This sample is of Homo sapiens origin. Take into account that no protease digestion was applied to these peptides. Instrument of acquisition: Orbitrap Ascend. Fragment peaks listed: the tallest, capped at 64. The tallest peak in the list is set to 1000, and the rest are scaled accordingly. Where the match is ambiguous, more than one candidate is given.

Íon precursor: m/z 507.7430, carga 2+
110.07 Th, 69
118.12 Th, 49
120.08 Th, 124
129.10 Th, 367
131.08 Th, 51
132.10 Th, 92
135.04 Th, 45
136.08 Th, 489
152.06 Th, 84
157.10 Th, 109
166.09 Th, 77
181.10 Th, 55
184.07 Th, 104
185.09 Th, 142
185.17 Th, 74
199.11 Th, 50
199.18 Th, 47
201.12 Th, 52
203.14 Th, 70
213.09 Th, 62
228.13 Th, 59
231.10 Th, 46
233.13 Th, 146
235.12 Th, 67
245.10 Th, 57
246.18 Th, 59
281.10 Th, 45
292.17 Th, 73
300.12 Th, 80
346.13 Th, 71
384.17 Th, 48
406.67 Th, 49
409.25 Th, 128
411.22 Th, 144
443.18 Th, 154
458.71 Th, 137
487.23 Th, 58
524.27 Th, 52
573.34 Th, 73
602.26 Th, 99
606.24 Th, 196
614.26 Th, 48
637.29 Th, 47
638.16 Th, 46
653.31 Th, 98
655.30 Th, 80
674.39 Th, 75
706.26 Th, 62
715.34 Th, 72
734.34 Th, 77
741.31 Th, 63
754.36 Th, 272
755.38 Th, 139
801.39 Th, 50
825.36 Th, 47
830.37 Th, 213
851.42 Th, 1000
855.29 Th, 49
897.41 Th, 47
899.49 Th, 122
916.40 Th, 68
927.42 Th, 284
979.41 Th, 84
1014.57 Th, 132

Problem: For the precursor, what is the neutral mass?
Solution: (m/z − 1.00728) × 2 = 1013.471 Da.

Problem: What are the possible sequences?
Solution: YPTEDYKV (99%)

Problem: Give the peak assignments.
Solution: imm(Y) (136.08), a2+ (233.13), y2+ (246.18), int(TED) (346.13), y3+ (409.25), int(PTED) (443.18), y4+ (524.27), b5+ (606.24), y5+ (653.31), int(PTEDYK) (734.34), y6+ (754.36), y7+ (851.42), b7+ (897.41)
Probably mixed in: SPDLDM(ox)HAL, 2+, precursor 507.73. Ions: y1+ (132.10), b2+ (185.09), y2+ (203.14), b3+ (300.12), y4+ (487.23), y5+ (602.26), y6+ (715.34), y7+ (830.37), y8+ (927.42)